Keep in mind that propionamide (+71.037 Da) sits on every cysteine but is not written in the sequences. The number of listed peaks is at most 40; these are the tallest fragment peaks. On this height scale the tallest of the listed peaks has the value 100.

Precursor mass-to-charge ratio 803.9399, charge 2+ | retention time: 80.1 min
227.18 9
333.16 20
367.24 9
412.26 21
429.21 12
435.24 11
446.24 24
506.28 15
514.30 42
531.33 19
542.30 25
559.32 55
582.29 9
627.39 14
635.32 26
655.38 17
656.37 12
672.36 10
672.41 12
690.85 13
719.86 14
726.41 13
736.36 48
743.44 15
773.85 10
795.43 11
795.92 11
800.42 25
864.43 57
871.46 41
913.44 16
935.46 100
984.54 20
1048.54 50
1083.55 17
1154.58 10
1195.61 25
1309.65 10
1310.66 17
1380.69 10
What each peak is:
m/z 227.18: b_2
m/z 333.16: int ANF
m/z 412.26: b_4
m/z 435.24: y_3
m/z 446.24: int LANF
m/z 506.28: y_4
m/z 531.33: a_5
m/z 542.30: b_5-NH3
m/z 559.32: b_5
m/z 635.32: y_5
m/z 655.38: b_6-NH3
m/z 672.41: b_6
m/z 690.85: y_12(2+)
m/z 726.41: b_7-NH3
m/z 736.36: y_6
m/z 743.44: b_7
m/z 800.42: y_7-CH4SO
m/z 864.43: y_7
m/z 871.46: y_8-CH4SO
m/z 935.46: y_8
m/z 1048.54: y_9
m/z 1195.61: y_10
m/z 1309.65: y_11
m/z 1380.69: y_12
Assignment: LLANFLAQTEALM(ox)R, 0.99
Molecular formula: C71H119N19O21S | Backbone bonds with an ion: 10 of 13 | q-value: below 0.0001 | Protein match: Glucose-6-phosphate isomerase (GPI, P06744) | Cleavage: one end was not made by the enzyme | Residues the ladder does not order: L12-R14

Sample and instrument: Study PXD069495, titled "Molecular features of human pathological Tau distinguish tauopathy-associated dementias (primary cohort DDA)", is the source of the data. This one is from Homo sapiens. The sample: material: cerebral cortex; clinical group: chronic traumatic encephalopathy; extract: sarkosyl-insoluble fraction. Digestion of the proteins employed trypsin. Data acquired on timsTOF Pro.